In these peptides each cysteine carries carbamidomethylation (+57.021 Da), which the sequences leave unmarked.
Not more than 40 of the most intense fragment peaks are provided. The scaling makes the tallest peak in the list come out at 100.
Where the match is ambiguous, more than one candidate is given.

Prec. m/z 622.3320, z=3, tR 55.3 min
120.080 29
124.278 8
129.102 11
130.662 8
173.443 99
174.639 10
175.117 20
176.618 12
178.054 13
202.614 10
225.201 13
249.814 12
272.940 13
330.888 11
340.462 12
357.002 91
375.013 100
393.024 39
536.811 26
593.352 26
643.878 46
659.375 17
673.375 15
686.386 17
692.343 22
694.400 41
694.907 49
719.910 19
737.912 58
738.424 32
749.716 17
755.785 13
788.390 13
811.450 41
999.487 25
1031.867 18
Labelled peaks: 120.080 imm F, 175.117 y1, 536.811 y9^2+, 593.352 y10^2+, 643.878 y11^2+, 659.375 y5, 694.400 y12^2+, 694.907 y12^2+ iso1, 737.912 y13^2+, 811.450 y14^2+
Suggested sequence: ENFSTTLTVGRPHHLR
Estimated confidence: 0.99
Chemical formula: C81H129N27O24
Calculated monoisotopic mass: 1863.9704 Da
Error: +2.0 ppm
Explained intensity: 35%
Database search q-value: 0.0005
Source protein: Centrosomal protein of 72 kDa (Cep72, Q9D3R3)
Taxon: Mus musculus
Neutral mass: 1863.974 Da

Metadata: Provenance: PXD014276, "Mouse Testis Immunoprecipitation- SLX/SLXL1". The specimen is from Mus musculus. Conditions of this sample: material: testis lysate; treatment: SLX/SLXL1 antibody immunoprecipitation. Proteins were proteolysed with trypsin. The spectra were recorded with HCD fragmentation.